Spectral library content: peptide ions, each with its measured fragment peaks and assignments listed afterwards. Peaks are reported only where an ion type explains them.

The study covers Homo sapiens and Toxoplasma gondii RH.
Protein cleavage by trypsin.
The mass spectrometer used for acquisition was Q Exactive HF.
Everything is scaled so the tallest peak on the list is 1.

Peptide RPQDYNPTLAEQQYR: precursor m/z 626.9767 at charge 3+
<pre>
136.08 (0.03) [imm. Y]
175.12 (0.03) [y1]
338.18 (0.02) [y2]
466.24 (0.03) [y3]
477.72 (0.04) [b8-18(2+)]
497.25 (0.15) [b4]
594.30 (0.16) [y4]
660.31 (0.15) [b5]
723.34 (0.32) [y5]
746.36 (0.14) [a6]
757.33 (0.10) [b6-17]
774.35 (1.00) [b6]
777.36 (0.04) [y6-17]
794.38 (0.83) [y6]
907.46 (0.75) [y7]
954.44 (0.29) [b8-18]
972.45 (0.15) [b8]
1008.51 (0.14) [y8]
1105.57 (0.07) [y9]
</pre>
Confidence: very high, 99%

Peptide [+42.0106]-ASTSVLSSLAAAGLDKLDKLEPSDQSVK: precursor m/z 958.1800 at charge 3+
<pre>
284.12 (0.04) [b3-18]
357.18 (0.02) [AGLD internal]
371.16 (0.17) [b4-18]
389.17 (0.02) [b4]
443.26 (0.02) [y4-18]
461.27 (0.06) [y4]
470.22 (0.22) [b5-18]
488.23 (0.06) [b5]
576.30 (0.03) [y5]
601.32 (0.09) [b6]
671.35 (0.02) [y12-17(2+)]
688.35 (0.02) [b7]
742.38 (0.02) [y7-18]
760.38 (0.43) [y7]
871.42 (0.03) [y8-18]
886.47 (0.12) [y16(2+)]
889.43 (0.12) [y8]
921.99 (0.13) [y17(2+)]
993.03 (0.41) [y19(2+)]
1002.51 (0.13) [y9]
1049.57 (0.21) [y20(2+)]
1084.59 (0.05) [y21-17(2+)]
1093.08 (0.41) [y21(2+)]
1127.59 (0.11) [y22-18(2+)]
1130.61 (0.21) [y10]
1136.61 (1.00) [y22(2+)]
1184.13 (0.14) [y23-18(2+)]
1193.15 (0.89) [y23(2+)]
1242.67 (0.08) [y24(2+)]
1245.62 (0.20) [y11]
1358.71 (0.17) [y12]
1771.93 (0.16) [y16]
</pre>
Confidence: very high, 99%